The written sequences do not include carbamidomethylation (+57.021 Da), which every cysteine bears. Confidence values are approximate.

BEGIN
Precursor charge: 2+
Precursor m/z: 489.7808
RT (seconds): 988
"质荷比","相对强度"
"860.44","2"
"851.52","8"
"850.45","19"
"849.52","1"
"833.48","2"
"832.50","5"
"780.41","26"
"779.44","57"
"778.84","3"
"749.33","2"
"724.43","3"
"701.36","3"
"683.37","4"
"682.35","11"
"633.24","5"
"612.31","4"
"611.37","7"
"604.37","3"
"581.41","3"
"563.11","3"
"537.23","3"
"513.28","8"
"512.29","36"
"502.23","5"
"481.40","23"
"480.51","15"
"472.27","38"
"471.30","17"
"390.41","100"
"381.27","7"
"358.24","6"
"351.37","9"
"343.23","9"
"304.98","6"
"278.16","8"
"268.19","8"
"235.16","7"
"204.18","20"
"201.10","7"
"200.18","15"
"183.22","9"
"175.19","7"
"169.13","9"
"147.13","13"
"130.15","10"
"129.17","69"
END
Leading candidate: KAPAVPHMK
Probability correct: 99%
Modified residues: none; Calculated monoisotopic mass: 977.5481 Da; Precursor mass error: -1.0 ppm; Matched intensity: 64%; Bond coverage: 7 of 8; Source protein: (thale cress) hypothetical protein (AXX17_At1g03340, A0A178WEF3); Location: 160-168; Species: Arabidopsis thaliana
Assignments:
- 147.13: y1
- 278.16: y2
- 512.29: y4
- 611.37: y5
- 682.35: y6
- 779.44: y7
- 390.41: y7²⁺
- 850.45: y8
- 200.18: b2
- 701.36: b7
- 351.37: b7²⁺
- 832.50: b8
- 129.17: y1-H2O
- 183.22: b2-NH3
- 513.28: y4 M+1
- 612.31: y5 M+1
- 780.41: y7 M+1
- 851.52: y8 M+1

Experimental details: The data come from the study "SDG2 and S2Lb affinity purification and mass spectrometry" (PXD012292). Sample origin: Arabidopsis thaliana. Recorded for this sample: material: seedlings; time: 10 days old. Enzyme used for proteolysis: trypsin. MS/MS acquired on Orbitrap Fusion. Fragment masses are of low resolution, good to about 0.5 m/z.